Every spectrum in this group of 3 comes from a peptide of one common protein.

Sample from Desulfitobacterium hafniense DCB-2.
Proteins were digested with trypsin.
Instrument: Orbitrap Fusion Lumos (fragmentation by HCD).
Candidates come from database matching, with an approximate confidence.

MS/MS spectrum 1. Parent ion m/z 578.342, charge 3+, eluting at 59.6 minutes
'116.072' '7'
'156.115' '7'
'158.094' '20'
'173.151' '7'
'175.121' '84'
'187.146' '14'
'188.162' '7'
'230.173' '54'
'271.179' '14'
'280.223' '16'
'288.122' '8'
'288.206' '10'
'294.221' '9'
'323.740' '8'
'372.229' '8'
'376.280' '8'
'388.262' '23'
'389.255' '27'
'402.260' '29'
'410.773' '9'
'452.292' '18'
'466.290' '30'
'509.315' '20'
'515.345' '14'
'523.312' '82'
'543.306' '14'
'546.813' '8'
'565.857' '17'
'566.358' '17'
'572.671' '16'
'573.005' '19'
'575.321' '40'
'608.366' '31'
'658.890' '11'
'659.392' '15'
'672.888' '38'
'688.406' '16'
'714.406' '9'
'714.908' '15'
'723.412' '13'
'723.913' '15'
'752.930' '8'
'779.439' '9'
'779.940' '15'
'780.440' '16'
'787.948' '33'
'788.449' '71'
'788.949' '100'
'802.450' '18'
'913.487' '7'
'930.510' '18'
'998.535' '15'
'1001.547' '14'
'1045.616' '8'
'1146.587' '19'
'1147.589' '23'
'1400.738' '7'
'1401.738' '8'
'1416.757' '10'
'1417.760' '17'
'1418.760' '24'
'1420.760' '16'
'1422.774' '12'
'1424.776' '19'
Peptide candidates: {"(tmt)-K(tmt)SEQNIGETLR": 0.99}
Assigned peaks: 175.121: y1, 288.206: y2, 389.255: y3, 575.321: y5, 688.406: y6, 802.450: y7, 930.510: y8, 1146.587: y10, 294.221: b1^2, 402.260: b3^2, 466.290: b4^2, 1045.616: b5, 523.312: b5^2, 608.366: b7^2, 672.888: b8^2, 723.412: b9^2, 158.094: y1-NH3, 271.179: y2-NH3, 372.229: y3-NH3, 913.487: y8-NH3, 714.406: b9-H2O^2, 572.671: p-NH3^3, 288.122: internal-GET, 230.173: whole tag, 573.005: p-NH3^3 13C, 714.908: b9-H2O^2 13C, 723.913: b9^2 13C, 1147.589: y10 13C

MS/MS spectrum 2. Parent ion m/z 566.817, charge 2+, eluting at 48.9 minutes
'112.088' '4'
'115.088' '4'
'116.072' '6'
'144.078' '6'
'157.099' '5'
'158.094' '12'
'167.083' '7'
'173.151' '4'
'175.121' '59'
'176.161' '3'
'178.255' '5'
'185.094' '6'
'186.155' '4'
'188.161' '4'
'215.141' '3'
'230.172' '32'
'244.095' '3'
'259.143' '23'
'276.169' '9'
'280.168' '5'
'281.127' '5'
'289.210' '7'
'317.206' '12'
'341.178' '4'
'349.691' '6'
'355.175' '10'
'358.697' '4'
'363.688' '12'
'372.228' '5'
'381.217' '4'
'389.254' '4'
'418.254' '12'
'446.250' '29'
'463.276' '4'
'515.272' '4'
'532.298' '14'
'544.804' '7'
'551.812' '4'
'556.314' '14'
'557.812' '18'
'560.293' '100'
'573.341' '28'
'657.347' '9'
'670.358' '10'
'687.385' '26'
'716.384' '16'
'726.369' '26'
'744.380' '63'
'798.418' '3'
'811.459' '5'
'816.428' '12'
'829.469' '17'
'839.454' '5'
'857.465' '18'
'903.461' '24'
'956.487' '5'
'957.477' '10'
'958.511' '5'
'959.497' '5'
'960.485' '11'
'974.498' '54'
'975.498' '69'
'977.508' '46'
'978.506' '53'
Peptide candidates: {"(tmt)-SENPSITR": 0.99}
Assigned peaks: 175.121: y1, 276.169: y2, 389.254: y3, 573.341: y5, 687.385: y6, 816.428: y7, 317.206: b1, 446.250: b2, 560.293: b3, 657.347: b4, 744.380: b5, 857.465: b6, 958.511: b7, 158.094: y1-NH3, 259.143: y2-NH3, 372.228: y3-NH3, 556.314: y5-NH3, 670.358: y6-NH3, 798.418: y7-H2O, 726.369: b5-H2O, 839.454: b6-H2O, 289.210: a1, 418.254: a2, 532.298: a3, 716.384: a5, 829.469: a6, 557.812: p-H2O^2, 157.099: internal-PS-CO, 167.083: internal-PS-H2O, 185.094: internal-PS, 215.141: internal-IT, 244.095: internal-EN, 112.088: immonium R-NH3, 230.172: whole tag

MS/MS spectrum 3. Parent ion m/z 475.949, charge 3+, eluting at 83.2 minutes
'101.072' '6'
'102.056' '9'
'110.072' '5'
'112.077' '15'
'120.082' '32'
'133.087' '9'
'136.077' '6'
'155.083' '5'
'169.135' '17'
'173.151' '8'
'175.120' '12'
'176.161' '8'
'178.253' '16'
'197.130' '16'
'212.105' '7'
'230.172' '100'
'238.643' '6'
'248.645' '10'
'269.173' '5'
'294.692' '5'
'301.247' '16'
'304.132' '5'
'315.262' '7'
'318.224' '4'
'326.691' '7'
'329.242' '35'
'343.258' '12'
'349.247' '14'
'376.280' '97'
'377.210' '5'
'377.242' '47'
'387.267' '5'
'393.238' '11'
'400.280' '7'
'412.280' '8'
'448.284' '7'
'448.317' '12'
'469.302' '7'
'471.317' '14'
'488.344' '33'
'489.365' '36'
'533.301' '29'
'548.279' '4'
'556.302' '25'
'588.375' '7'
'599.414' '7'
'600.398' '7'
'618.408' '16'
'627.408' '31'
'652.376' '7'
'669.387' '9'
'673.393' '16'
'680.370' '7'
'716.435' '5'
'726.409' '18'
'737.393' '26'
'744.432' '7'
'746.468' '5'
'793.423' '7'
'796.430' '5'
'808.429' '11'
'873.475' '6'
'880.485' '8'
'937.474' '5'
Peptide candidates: {"(tmt)-VM(ox)GFGAEIK(tmt)": 0.99}
Assigned peaks: 376.280: y1, 489.365: y2, 618.408: y3, 746.468: y5, 329.242: b1, 533.301: b3, 680.370: b4, 737.393: b5, 808.429: b6, 937.474: b7, 600.398: y3-H2O, 412.280: b2-CH4SO, 469.302: b3-CH4SO, 673.393: b5-CH4SO, 744.432: b6-CH4SO, 873.475: b7-CH4SO, 301.247: a1, 448.284: a2, 652.376: a4, 102.056: immonium E, 120.082: immonium F, 230.172: whole tag

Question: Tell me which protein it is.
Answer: ATP-dependent Clp protease ATP-binding subunit ClpX (clpX, B8FVI0).

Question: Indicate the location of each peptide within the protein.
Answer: SENPSITR (190-197), VMGFGAEIK (263-271), KSEQNIGETLR (273-283).

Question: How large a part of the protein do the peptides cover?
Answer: 7% of the sequence (28 out of 421 residues).